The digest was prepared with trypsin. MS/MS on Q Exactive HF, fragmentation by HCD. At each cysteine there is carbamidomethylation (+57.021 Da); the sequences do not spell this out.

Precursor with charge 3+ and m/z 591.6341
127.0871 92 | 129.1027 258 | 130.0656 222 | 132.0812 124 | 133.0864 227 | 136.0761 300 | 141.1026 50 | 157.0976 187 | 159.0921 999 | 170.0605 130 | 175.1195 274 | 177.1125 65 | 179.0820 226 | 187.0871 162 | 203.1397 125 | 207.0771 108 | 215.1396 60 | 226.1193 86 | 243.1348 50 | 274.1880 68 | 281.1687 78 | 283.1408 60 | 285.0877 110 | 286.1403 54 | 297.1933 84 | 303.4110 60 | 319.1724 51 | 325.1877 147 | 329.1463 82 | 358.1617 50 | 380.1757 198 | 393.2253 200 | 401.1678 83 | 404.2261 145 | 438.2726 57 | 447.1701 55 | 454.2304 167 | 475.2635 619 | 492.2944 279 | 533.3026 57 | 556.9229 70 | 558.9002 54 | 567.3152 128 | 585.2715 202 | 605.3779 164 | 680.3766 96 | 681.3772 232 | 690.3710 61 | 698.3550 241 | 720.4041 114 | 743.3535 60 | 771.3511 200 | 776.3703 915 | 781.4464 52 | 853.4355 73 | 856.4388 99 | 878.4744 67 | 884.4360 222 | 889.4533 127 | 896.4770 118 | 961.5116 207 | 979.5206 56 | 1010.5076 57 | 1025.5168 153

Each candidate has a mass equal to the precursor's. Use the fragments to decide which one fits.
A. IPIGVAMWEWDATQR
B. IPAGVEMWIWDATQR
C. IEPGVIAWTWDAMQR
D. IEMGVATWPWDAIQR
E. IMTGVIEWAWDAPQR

The answer is B.

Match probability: 0.99
Annotation: 159.0921 [Imm-W], 175.1195 [y1], 226.1193 [internal PAG], 286.1403 [internal GVE], 325.1877 [internal PAGV], 380.1757 [y6-NH3(2+)], 404.2261 [y3], 438.2726 [b5], 447.1701 [internal EMW], 454.2304 [internal PAGVE], 475.2635 [y4], 567.3152 [b6], 585.2715 [internal PAGVEM], 698.3550 [b7], 776.3703 [y6], 856.4388 [a8], 884.4360 [b8], 889.4533 [y7]